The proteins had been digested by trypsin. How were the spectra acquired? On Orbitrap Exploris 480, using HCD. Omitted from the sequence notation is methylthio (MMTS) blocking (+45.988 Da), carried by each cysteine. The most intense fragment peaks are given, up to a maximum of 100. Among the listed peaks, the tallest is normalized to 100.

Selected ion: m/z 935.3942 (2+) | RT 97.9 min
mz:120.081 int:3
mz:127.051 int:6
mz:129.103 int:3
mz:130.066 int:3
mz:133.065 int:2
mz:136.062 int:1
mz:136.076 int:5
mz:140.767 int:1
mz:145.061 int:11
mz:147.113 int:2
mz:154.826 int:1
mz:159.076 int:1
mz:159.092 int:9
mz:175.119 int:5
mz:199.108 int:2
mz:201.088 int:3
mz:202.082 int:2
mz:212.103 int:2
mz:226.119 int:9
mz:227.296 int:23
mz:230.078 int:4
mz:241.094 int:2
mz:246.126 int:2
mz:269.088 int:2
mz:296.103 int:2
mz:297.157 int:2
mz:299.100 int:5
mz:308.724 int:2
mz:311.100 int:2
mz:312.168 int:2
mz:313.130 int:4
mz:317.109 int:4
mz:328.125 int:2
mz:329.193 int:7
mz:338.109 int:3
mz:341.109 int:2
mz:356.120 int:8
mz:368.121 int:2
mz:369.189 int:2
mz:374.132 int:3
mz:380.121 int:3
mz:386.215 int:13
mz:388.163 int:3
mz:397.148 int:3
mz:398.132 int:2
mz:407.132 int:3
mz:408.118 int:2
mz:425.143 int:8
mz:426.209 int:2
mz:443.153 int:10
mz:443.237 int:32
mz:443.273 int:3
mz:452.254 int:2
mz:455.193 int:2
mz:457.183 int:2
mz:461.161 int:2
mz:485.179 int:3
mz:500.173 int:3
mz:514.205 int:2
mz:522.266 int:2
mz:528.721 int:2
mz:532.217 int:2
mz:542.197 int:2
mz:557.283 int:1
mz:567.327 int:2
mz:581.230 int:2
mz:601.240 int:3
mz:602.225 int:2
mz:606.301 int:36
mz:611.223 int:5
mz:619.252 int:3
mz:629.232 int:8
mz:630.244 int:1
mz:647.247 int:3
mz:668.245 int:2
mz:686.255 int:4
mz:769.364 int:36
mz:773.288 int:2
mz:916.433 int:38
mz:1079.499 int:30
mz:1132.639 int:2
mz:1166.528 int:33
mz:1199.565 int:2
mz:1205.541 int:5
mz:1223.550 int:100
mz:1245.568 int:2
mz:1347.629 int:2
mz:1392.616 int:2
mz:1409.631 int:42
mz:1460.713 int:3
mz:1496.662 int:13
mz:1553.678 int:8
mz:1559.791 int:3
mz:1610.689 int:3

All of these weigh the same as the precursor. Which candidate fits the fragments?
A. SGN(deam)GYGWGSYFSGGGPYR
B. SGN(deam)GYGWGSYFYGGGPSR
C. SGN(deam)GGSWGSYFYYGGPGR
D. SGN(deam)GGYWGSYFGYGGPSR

Select C (SGN(deam)GGSWGSYFYYGGPGR). The b and y ion matches total 6 for A, 5 for B, 18 for C and 7 for D.

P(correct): 0.95
Annotated peaks:
- 175.119: y1
- 329.193: y3
- 386.215: y4
- 443.237: y5
- 606.301: y6
- 769.364: y7
- 916.433: y8
- 1079.499: y9
- 1166.528: y10
- 1223.550: y11
- 1409.631: y12
- 1496.662: y13
- 1553.678: y14
- 145.061: b2
- 317.109: b4
- 374.132: b5
- 461.161: b6
- 647.247: b7
- 312.168: y3-NH3
- 369.189: y4-NH3
- 426.209: y5-NH3
- 1205.541: y11-H2O
- 127.051: b2-H2O
- 299.100: b4-H2O
- 356.120: b5-H2O
- 443.153: b6-H2O
- 629.232: b7-H2O
- 686.255: b8-H2O
- 773.288: b9-H2O
- 619.252: a7
- 202.082: internal GGS
- 212.103: internal GGP
- 230.078: internal GN(deam)G
- 388.163: internal GGSW
- 455.193: internal GSYF
- 120.081: imm F
- 136.076: imm Y
- 159.092: imm W